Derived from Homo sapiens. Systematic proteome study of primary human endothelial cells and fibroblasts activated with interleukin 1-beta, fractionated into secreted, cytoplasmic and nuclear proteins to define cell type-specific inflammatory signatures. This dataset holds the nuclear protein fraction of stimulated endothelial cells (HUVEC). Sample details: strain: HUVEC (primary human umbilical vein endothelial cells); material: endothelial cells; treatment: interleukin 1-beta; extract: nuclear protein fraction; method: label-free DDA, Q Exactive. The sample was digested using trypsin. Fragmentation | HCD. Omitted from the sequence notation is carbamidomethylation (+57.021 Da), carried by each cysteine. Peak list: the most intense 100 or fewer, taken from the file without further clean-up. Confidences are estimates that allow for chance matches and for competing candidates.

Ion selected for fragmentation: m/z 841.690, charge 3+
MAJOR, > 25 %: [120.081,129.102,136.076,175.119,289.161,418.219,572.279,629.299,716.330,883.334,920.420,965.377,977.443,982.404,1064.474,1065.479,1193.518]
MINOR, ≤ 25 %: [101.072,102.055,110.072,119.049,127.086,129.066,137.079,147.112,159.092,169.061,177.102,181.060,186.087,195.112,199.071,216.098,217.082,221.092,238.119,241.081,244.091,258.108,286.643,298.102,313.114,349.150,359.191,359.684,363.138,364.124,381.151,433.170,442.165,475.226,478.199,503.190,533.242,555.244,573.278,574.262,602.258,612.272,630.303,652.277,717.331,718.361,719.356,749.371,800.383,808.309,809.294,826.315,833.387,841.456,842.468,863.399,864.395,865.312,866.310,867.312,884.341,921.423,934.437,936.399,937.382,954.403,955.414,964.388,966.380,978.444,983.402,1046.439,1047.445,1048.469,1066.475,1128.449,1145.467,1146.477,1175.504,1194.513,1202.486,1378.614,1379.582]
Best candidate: (carb)-QDHPSSMGVYGQESGGFSGPGENR
Certainty: 99%
Formula: C103H151N33O40S; Bonds covered: 16 of 23; Source protein: RNA-binding protein EWS (EWSR1, Q01844); Location: 269-292; Order not fixed by the main ion series: Q1-M7, G21-E22
Peaks accounted for:
- Y immonium, 136.076
- y11, 1064.474
- y7, 716.330
- y6, 629.299
- y10, 977.443
- b9, 982.404
- y5, 572.279
- y11 13C, 1065.479
- y9, 920.420
- y1, 175.119
- F immonium, 120.081
- b8, 883.334
- y2, 289.161
- b9-NH3, 965.377
- y12, 1193.518
- y10 13C, 978.444
- H immonium, 110.072
- y8, 863.399
- internal-GQ, 186.087
- b9 13C, 983.402
- b8-NH3, 866.310
- internal-YGQ, 349.150
- y7 13C, 717.331
- y4^2, 238.119
- b9-H2O, 964.388
- Q immonium, 101.072
- a9, 954.403
- y12 13C, 1194.513
- y9 13C, 921.423
- y6 13C, 630.303
- b10, 1145.467
- internal-YG, 221.092
- y12-H2O, 1175.504
- b8 13C, 884.341
- y4, 475.226
- b10-NH3, 1128.449
- E immonium, 102.055
- y6-NH3, 612.272
- internal-EN-CO, 216.098
- b7, 826.315
- y5 13C, 573.278
- b9-NH3 13C, 966.380
- y8 13C, 864.395
- b8-H2O^2, 433.170
- y11 13C2, 1066.475
- y11-NH3, 1047.445
- b11, 1202.486
- internal-QE, 258.108
- a9 13C, 955.414
- y5^2, 286.643
- b8-NH3 13C, 867.312
- b10 13C, 1146.477
- b7-NH3, 809.294
- Y immonium 13C, 137.079
- b7-H2O, 808.309
- internal-ES-H2O, 199.071
- internal-EN, 244.091
- internal-ES, 217.082